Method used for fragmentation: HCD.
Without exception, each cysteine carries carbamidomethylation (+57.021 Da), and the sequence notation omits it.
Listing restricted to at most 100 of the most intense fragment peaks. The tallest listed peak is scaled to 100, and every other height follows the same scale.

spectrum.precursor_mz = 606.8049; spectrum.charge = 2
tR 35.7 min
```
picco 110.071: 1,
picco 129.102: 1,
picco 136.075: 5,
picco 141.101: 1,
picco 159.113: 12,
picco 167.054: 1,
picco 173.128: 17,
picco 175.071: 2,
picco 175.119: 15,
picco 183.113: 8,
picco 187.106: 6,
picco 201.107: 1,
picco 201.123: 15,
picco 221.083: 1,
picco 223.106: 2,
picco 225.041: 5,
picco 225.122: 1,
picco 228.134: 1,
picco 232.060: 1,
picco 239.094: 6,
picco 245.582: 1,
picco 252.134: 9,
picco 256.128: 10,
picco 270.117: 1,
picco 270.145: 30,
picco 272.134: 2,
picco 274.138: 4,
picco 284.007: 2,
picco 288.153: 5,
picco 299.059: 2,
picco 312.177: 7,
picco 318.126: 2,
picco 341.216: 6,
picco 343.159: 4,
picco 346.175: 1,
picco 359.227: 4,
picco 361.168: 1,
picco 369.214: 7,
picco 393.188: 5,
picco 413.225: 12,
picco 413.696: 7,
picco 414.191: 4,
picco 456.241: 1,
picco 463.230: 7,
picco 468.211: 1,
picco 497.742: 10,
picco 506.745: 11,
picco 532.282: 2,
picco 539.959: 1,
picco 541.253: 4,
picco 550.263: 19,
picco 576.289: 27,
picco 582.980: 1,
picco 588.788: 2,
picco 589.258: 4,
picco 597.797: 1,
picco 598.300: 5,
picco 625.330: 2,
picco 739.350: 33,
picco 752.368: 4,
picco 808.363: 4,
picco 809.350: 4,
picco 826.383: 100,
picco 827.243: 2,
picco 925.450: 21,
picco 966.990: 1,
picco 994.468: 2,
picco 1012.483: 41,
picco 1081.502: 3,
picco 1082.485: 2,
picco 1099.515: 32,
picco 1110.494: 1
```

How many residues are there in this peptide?
Peptide length = 10 residues.

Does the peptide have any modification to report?
None to report.

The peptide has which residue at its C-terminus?
Arginine (R)

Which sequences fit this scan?
ISSVSYYTHR
Confidence: 0.99

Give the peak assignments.
immonium H (110.071), immonium Y (136.075), int(SV-CO) (159.113), a2 (173.128), int(SS) (175.071), y1 (175.119), b2-H2O (183.113), int(SV) (187.106), b2 (201.123), int(SSV-H2O) (256.128), b3-H2O (270.145), int(SSV) (274.138), b3 (288.153), y2 (312.177), b4-H2O (369.214), y3 (413.225), y6++ (413.696), b5-H2O (456.241), y7++ (463.230), y8-H2O++ (497.742), y8++ (506.745), y9-H2O++ (541.253), y9++ (550.263), y4 (576.289), precursor-H2O++ (597.797), y5 (739.350), y6-NH3 (809.350), y6 (826.383), y7 (925.450), y8-H2O (994.468), y8 (1012.483), y9-H2O (1081.502), y9-NH3 (1082.485), y9 (1099.515)

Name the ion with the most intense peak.
m/z 826.383 = y6; the last 6 residues (SYYTHR), charge 1+.

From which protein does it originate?
Ubiquitin carboxyl-terminal hydrolase 9X (USP9X, Q93008), residues 362 to 371; the same sequence is also encoded elsewhere (other genes: 1).

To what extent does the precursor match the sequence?
Calculated m/z: 606.8040; error: +1.5 ppm.